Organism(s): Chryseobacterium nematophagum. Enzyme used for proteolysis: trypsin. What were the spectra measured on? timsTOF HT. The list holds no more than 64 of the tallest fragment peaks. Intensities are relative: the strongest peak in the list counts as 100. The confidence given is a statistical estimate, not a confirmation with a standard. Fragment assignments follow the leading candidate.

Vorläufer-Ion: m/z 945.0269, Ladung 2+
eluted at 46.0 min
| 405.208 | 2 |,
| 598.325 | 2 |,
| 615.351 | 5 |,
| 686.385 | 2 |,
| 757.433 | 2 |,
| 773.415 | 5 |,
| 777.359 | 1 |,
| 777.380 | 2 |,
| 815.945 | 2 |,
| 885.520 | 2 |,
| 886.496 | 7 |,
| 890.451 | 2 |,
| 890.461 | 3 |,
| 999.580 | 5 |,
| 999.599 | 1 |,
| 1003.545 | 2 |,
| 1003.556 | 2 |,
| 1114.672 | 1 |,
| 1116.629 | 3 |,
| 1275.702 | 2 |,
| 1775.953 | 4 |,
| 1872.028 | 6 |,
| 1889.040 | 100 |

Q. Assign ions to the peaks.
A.
405.208	y4
615.351	y6
686.385	y7
773.415	y8
886.496	y9
999.580	y10
757.433	y15²⁺
1775.953	y17
777.380	b7
890.461	b8
1003.545	b9
1116.629	b10
598.325	y6-NH3
1889.040	precursor

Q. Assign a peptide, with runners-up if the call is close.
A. IFDESGKLILSAPLGSNK (prob. 0.99)

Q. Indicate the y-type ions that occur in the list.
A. y4, y6, y7, y8, y9, y10, y15 and y17.

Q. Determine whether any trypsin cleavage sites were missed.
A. Yes, 1; the enzyme did not cut after K7.

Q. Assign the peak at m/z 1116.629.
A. For m/z 1116.629, the assignment is b10: the first 10 residues (IFDESGKLIL), charge 1+.

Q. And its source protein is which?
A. T9SS C-terminal target domain-containing protein (D1632_17685, A0A3M7L5X6), residues 230 to 247.